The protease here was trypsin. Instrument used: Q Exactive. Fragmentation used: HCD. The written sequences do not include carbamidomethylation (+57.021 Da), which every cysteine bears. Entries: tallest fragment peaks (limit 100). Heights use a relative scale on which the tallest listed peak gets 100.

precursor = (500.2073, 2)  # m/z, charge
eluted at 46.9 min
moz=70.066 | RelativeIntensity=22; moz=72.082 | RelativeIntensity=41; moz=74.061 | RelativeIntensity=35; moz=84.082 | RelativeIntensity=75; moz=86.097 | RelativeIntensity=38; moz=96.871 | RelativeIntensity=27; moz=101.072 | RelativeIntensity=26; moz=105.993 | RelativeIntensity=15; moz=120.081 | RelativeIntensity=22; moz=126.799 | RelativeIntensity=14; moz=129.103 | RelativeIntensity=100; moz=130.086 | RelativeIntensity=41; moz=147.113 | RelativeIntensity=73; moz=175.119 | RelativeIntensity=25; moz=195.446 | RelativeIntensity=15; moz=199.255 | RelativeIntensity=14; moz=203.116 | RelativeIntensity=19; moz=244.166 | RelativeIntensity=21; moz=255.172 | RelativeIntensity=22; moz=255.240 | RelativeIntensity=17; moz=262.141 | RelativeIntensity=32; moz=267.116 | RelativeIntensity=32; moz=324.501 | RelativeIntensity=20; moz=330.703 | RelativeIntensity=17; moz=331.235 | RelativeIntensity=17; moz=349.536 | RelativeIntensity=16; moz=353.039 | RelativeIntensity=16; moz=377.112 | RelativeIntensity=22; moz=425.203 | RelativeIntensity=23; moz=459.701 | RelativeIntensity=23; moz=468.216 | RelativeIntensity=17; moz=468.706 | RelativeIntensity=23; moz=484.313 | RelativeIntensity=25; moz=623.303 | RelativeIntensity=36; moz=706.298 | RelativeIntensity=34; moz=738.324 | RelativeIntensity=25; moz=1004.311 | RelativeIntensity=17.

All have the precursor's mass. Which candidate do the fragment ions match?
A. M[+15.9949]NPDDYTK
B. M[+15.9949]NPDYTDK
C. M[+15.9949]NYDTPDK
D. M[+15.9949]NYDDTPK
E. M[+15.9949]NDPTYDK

Choice E (M[+15.9949]NDPTYDK). b and y ions matched: 2 for A, 3 for B, 3 for C, 3 for D and 6 for E.

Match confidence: 99%
Fragment assignments:
| m/z | ion |
|---|---|
| 147.113 | y1 |
| 262.141 | y2 |
| 425.203 | y3 |
| 623.303 | y5 |
| 738.324 | y6 |
| 377.112 | b3 |
| 129.103 | y1-18 |
| 130.086 | y1-17 |
| 70.066 | P immonium |
| 74.061 | T immonium |
| 84.082 | K-17 immonium |